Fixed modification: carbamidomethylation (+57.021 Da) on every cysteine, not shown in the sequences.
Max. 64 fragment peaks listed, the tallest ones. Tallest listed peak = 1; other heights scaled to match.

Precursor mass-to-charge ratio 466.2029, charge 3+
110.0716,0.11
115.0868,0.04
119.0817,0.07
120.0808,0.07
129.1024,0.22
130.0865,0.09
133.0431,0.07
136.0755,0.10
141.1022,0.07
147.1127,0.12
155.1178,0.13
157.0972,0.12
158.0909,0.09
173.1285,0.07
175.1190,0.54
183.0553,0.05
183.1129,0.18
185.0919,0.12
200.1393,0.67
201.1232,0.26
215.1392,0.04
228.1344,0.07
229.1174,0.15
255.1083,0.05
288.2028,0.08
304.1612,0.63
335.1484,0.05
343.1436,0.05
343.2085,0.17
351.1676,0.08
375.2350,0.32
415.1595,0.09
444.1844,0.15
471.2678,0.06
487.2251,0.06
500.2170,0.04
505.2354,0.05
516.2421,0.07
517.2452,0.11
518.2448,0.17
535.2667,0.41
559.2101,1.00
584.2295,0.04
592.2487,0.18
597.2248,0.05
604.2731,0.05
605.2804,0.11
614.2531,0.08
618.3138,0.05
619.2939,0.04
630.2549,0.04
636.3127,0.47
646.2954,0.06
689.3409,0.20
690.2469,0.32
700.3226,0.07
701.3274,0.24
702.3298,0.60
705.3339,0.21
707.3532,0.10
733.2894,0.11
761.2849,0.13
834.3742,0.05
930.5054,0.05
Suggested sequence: DRDGDMATCSIR
Certainty: confident, 99%
Modified residues: only the fixed ones; Monoisotopic mass: 1395.5871 Da; Share of listed intensity explained: 44%; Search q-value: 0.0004
Peak identities:
133.0431: Imm-C(cam)
158.0909: y1-NH3
173.1285: int(SI-CO)
175.1190: y1
183.1129: int(SI-H2O)
201.1232: int(SI)
255.1083: b2-NH3
288.2028: y2
375.2350: y3
444.1844: b4
535.2667: y4
559.2101: b5
636.3127: y5
689.3409: y6-H2O
690.2469: b6
707.3532: y6
733.2894: a7
761.2849: b7

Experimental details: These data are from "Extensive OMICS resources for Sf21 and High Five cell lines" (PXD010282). Species listed for the study: Spodoptera frugiperda and Trichoplusia ni. Conditions of this sample: strain: Sf21; material: cells; extract: tryptic peptides, high pH reversed-phase prefractionated; method: MaxQuant Andromeda peak list, HCD FTMS. The proteins were cleaved with trypsin. Multiply charged fragments may be listed at their singly charged m/z, since the data were charge-deconvoluted.